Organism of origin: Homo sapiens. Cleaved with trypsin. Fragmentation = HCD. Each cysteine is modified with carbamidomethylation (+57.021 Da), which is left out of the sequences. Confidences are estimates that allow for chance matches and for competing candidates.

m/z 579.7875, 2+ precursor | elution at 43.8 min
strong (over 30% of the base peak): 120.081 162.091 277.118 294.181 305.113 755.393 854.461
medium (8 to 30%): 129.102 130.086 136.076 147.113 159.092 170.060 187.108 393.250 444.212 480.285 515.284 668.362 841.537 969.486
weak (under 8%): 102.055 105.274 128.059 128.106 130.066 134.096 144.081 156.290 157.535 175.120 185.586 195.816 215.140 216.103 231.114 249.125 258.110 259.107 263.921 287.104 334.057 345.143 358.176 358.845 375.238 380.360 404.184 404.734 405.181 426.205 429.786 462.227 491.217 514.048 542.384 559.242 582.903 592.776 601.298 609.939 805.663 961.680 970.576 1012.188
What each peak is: 120.08 = F immonium, 129.10 = y(1)-H2O, 130.09 = y(1)-NH3, 147.11 = y(1), 162.09 = a(1), 187.11 = int VS, 277.12 = a(2), 287.10 = b(2)-H2O, 294.18 = y(2), 305.11 = b(2), 375.24 = y(3)-H2O, 393.25 = y(3), 404.18 = b(3), 480.29 = y(4), 491.22 = b(4), 668.36 = y(6), 755.39 = y(7), 854.46 = y(8), 969.49 = y(9)
Leading candidate: [Acetyl]-FDVSSTSVFK
Assignment confidence: 99%
Other possibilities: n/a
From protein: Protein Niban 2 (NIBAN2, Q96TA1)
Location: 421-430
Protein's organism: Homo sapiens
Precursor neutral mass: 1157.560 Da
Residues whose order the peaks leave open: S5-T6